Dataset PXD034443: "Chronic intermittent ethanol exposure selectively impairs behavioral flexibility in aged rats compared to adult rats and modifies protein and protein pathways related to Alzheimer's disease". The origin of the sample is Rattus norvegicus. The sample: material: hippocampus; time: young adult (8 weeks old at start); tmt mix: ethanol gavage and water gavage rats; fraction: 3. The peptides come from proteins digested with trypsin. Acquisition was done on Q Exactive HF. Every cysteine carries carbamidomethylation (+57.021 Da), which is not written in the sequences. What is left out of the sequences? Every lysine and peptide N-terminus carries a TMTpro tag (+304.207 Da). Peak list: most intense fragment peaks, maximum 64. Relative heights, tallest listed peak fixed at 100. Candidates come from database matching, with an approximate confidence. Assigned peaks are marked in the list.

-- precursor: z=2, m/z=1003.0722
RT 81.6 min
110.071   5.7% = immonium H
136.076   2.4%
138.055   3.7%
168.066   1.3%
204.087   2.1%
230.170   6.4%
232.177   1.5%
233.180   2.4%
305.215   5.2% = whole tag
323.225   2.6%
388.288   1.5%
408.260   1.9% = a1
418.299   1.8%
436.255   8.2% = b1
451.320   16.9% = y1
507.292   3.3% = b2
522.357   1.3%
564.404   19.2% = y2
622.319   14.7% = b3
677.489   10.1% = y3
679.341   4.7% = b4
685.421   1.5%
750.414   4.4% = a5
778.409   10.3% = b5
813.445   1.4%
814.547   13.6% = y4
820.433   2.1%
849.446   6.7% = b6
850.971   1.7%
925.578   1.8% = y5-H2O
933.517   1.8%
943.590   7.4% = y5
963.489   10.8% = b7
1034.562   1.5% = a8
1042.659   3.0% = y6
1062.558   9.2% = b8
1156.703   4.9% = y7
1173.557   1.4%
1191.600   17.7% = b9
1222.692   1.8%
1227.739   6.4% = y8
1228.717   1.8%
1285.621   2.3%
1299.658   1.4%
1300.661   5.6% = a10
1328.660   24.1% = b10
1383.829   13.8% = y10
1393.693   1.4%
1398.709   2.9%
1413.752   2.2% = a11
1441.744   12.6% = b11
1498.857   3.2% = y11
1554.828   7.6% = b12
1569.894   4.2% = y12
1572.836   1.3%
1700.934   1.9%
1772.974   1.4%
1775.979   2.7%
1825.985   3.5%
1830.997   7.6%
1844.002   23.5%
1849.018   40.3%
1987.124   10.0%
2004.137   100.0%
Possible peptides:
* MADGVANVEHILK	99%
PTMs: only the fixed ones | Formula: C76[13C]14H151N19[15N]4O25S | Monoisotopic mass: 2004.1323 Da | Explained intensity: 52% | Organism: Rattus norvegicus | Order taken from the database: none